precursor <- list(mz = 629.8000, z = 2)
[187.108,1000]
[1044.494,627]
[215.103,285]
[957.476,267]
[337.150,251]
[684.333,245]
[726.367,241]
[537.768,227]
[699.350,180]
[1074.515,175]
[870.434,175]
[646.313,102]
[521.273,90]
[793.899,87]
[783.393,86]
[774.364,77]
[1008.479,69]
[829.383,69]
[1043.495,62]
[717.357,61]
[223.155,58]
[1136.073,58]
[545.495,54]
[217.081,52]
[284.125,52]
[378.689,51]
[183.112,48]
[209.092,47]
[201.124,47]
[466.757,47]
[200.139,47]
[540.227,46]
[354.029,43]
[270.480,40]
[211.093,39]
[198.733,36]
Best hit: DVSSSVYSTWK - almost certain
Elemental formula: C56H83N13O20 | Calculated monoisotopic mass: 1257.5877 Da | Precursor error: -1.8 ppm | Share of listed intensity explained: 55% | Backbone bonds with an ion: 6 of 10 | Neutral mass: 1257.585 Da
Fragment matches: 187.108 = a2; 1044.494 = y9; 215.103 = b2; 957.476 = y8; 684.333 = y5; 870.434 = y7; 521.273 = y4; 783.393 = y6; 284.125 = b3-H2O

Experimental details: Material from Homo sapiens was analysed. Conditions of this sample: material: cerebrospinal fluid microvesicles. The proteins were cleaved with trypsin. Fragmentation was carried out by HCD.